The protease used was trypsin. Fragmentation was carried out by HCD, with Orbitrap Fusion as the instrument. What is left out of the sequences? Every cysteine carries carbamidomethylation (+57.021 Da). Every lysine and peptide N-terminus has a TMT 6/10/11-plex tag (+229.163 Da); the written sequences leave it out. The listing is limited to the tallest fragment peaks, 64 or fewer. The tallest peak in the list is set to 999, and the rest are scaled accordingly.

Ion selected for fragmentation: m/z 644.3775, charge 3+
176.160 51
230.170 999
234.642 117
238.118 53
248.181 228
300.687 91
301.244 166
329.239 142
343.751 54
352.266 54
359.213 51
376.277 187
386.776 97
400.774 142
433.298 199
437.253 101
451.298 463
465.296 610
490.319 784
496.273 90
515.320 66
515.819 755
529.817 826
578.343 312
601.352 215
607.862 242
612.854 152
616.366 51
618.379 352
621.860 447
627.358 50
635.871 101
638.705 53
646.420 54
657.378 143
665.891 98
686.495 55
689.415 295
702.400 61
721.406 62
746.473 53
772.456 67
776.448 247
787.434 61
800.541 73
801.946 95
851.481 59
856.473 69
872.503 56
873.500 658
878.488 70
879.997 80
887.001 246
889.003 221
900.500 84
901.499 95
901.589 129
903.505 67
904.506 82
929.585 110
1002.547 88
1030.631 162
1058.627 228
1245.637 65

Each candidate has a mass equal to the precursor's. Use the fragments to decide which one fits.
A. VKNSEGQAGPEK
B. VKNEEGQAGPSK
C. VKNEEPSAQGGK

The answer is C. Ion types: b and y; matched: 9 for A, 15 for B and 24 for C.

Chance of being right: 99%
Assigned peaks:
230.170	whole tag
529.817	b(5) 2+
490.319	y(3)
873.500	y(7)
465.296	b(4) 2+
621.860	b(7) 2+
618.379	y(4)
578.343	b(6) 2+
689.415	y(5)
776.448	y(6)
1058.627	b(5)
601.352	y(4)-NH3
433.298	y(2)
376.277	y(1)
301.244	a(1)
1030.631	a(5)
612.854	b(7)-H2O 2+
657.378	b(8) 2+
400.774	b(3) 2+
329.239	b(1)
901.589	a(4)
929.585	b(4)
437.253	y(7) 2+
801.946	y(11) 2+
1002.547	y(8)
800.541	b(3)
856.473	y(7)-NH3
1245.637	y(10)
721.406	b(9) 2+
686.495	b(2)
343.751	b(2) 2+
638.705	precursor-NH3 3+